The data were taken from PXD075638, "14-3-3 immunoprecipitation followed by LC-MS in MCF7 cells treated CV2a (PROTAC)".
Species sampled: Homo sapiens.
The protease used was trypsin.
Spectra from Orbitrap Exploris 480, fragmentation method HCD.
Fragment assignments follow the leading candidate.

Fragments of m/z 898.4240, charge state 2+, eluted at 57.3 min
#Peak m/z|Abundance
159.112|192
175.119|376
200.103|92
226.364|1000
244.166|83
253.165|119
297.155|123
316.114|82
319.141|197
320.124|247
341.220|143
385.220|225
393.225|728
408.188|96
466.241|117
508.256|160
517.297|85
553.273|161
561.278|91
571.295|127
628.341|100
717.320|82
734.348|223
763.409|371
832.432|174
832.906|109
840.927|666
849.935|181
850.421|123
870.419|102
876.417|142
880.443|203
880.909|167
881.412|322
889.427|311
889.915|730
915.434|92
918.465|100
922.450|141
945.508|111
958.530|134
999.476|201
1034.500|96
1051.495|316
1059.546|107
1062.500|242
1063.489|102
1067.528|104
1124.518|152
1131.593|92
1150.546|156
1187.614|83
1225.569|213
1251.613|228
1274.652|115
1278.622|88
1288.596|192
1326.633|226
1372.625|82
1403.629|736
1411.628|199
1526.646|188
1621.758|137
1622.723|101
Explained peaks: y1 +R at 175.119, y3 +FA at 393.225, y4 +D at 508.256, y6 +PE at 734.348, y7 +F at 881.412, y9 +GW at 1124.518, y10 +T at 1225.569, y12 +GE at 1411.628, y13 +D at 1526.646, b3 +LRD at 385.220, b8 at 915.434, b9 +F at 1062.500, b11 +PE at 1288.596, b12 +D at 1403.629, y6-NH3 at 717.320, b2-NH3 at 253.165, b5-H2O at 553.273, a9 at 1034.500, p-H2O^2 at 889.427, p-NH3^2 at 889.915
Best hit: LRDGETGWFPEDFAR [confident]
Calculated monoisotopic mass: 1794.8325 Da
Error: +0.5 ppm
Explained intensity: 42%
Backbone bonds with an ion: 9 of 14
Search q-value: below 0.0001
Observed mass: 1794.833 Da
Order not shown by the fragments: L1-R2, G4-E5, G7-W8, P10-E11, F13-A14